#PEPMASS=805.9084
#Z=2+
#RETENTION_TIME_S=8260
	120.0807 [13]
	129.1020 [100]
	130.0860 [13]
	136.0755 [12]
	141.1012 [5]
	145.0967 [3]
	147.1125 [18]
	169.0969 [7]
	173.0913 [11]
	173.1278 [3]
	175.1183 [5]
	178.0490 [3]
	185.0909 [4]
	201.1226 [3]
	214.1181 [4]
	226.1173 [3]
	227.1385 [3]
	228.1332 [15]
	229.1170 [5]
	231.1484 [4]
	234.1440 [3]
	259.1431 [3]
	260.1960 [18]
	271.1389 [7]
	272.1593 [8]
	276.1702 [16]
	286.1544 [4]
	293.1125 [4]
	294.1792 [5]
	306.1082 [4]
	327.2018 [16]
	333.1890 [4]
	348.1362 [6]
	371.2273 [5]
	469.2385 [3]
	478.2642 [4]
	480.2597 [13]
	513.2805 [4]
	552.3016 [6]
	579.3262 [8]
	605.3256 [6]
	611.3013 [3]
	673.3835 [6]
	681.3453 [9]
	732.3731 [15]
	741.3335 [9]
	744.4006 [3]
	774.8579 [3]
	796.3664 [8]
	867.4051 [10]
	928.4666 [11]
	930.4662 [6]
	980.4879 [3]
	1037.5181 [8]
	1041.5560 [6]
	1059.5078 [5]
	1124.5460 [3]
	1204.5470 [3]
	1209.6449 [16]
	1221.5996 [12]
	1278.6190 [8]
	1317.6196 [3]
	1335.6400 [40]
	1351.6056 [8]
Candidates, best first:
* FKGGPSGLADEYELK, 0.99
Modified residues: none
Explained intensity: 63%
Cleavages seen: 13 of 14
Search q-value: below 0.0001
Source protein: Vimentin isoform X1 (LOC572200, A0AC58I9Y7)
Protein's organism: Danio rerio
Neutral mass: 1609.802 Da
Stretches of unproven order: Y12-E13
Interpreted peaks: 120.08 imm. F, 129.10 y1-H2O+, 130.09 y1-NH3+, 136.08 imm. Y, 147.11 y1+, 185.09 int(PS), 259.14 b2-NH3+, 260.20 y2+, 276.17 b2+, 293.11 int(EY), 333.19 b3+, 371.23 y3-H2O+, 552.30 y4+, 611.30 y11++, 681.35 y5+, 732.37 y14++, 744.40 b8+, 796.37 y6+, 867.41 y7+, 930.47 b10+, 980.49 y8+, 1037.52 y9+, 1059.51 b11+, 1124.55 y10+, 1204.55 b12-H2O+, 1221.60 y11+, 1278.62 y12+, 1317.62 y13-H2O+, 1335.64 y13+, 1351.61 b13+

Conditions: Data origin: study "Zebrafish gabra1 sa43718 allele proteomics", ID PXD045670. The sample originates from Danio rerio. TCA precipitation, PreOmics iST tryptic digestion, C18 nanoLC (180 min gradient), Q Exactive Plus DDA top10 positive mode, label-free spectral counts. Protease: trypsin.